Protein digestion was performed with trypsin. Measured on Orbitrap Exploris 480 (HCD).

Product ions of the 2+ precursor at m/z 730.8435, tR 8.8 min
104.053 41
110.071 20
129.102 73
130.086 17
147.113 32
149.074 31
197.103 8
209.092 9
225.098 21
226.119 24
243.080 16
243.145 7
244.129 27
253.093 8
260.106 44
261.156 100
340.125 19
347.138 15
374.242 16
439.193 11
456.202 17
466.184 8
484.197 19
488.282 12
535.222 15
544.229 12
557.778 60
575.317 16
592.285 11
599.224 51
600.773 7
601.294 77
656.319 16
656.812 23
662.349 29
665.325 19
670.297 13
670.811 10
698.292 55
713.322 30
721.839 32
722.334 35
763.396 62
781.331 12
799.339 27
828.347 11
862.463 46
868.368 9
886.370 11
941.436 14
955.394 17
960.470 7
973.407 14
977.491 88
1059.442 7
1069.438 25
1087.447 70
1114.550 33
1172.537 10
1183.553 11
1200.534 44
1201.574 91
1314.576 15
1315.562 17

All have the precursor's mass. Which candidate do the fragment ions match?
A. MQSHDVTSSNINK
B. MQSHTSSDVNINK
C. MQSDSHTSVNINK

Candidate A: MQSHDVTSSNINK. Looking at matched b and y ions, we get 27 for A, 19 for B and 17 for C.

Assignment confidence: 99%
Matched peaks: 147.11 = y1 | 261.16 = y2 | 374.24 = y3 | 488.28 = y4 | 575.32 = y5 | 662.35 = y6 | 763.40 = y7 | 862.46 = y8 | 977.49 = y9 | 1114.55 = y10 | 557.78 = y10^2 | 1201.57 = y11 | 601.29 = y11^2 | 665.33 = y12^2 | 260.11 = b2 | 347.14 = b3 | 484.20 = b4 | 599.22 = b5 | 698.29 = b6 | 799.34 = b7 | 886.37 = b8 | 973.41 = b9 | 1087.45 = b10 | 544.23 = b10^2 | 1200.53 = b11 | 600.77 = b11^2 | 1314.58 = b12 | 129.10 = y1-H2O | 130.09 = y1-NH3 | 243.15 = y2-H2O | 244.13 = y2-NH3 | 960.47 = y9-NH3 | 592.29 = y11-H2O^2 | 656.32 = y12-H2O^2 | 656.81 = y12-NH3^2 | 243.08 = b2-NH3 | 466.18 = b4-H2O | 781.33 = b7-H2O | 868.37 = b8-H2O | 955.39 = b9-H2O | 1069.44 = b10-H2O | 535.22 = b10-H2O^2 | 456.20 = a4 | 670.30 = a6 | 1172.54 = a11 | 721.84 = prec-H2O^2 | 722.33 = prec-NH3^2 | 197.10 = int. SH-CO | 225.10 = int. SH | 253.09 = int. HD | 340.13 = int. SHD | 439.19 = int. SHDV | 104.05 = immonium M | 110.07 = immonium H